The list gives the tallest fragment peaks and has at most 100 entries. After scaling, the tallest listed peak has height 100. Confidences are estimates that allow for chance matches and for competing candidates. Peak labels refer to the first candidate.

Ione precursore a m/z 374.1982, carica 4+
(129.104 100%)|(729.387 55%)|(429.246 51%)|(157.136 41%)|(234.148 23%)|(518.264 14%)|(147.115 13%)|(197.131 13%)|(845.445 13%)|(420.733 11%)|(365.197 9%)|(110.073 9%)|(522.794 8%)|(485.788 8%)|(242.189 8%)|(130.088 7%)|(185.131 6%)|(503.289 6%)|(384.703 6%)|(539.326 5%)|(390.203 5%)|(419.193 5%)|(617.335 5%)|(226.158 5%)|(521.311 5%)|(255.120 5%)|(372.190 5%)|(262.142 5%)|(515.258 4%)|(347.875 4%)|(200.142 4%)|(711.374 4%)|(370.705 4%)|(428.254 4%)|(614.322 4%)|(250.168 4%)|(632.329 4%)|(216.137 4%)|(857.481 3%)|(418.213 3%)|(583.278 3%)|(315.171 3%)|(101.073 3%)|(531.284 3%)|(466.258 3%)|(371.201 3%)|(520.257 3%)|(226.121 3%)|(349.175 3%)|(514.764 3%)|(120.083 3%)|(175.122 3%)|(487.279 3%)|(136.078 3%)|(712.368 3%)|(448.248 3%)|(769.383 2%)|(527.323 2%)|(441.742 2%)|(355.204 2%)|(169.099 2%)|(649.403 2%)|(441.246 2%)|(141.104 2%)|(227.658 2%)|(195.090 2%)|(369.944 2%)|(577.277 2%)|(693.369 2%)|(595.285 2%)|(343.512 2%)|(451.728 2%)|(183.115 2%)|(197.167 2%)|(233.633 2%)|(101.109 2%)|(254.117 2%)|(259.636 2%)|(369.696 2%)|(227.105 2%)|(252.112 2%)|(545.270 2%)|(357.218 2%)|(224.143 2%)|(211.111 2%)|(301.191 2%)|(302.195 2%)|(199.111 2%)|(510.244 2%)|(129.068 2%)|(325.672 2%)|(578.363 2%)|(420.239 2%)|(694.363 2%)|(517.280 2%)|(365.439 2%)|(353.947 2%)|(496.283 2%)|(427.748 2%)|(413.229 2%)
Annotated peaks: {"y1-18": 129.10, "y2": 234.15, "y1": 147.12, "immonium H": 110.07, "y1-17": 130.09, "b7-18^2": 384.70, "b9-17^2": 515.26, "b6-17": 632.33, "y2-18": 216.14, "y11^3": 418.21, "a1": 101.07, "y5-64": 531.28, "y9^2": 520.26, "y3": 349.18, "b9-18^2": 514.76, "y4": 448.25, "b7-17": 769.38, "b8-17^2": 441.74, "b8-18^2": 441.25, "precursor-17^4": 369.94, "y10^2": 577.28, "y5": 595.29, "y8^2": 451.73, "immonium K": 101.11, "precursor-18^4": 369.70, "b2-18": 224.14}
Top hit: QLVNHGHIM[Oxidation]VDSK
Confidence in the match: near certain, 99%
Next best: none
Formula: C63H104N20O20S; Monoisotopic mass: 1492.7456 Da; Bond coverage: 9 of 12; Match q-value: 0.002; Protein: Small ribosomal subunit protein uS4 (rpsD, A0AB35G0T1); Measured neutral mass: 1492.764 Da; Residues the ladder does not order: Q1-L2, G6-I8

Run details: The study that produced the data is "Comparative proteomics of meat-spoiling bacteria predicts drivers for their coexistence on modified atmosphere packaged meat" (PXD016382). Sample details: material: bacterial cells; medium: meat simulation medium; time: exponential growth phase. Proteins were cut into peptides with trypsin. Setup: Q Exactive HF-X, HCD.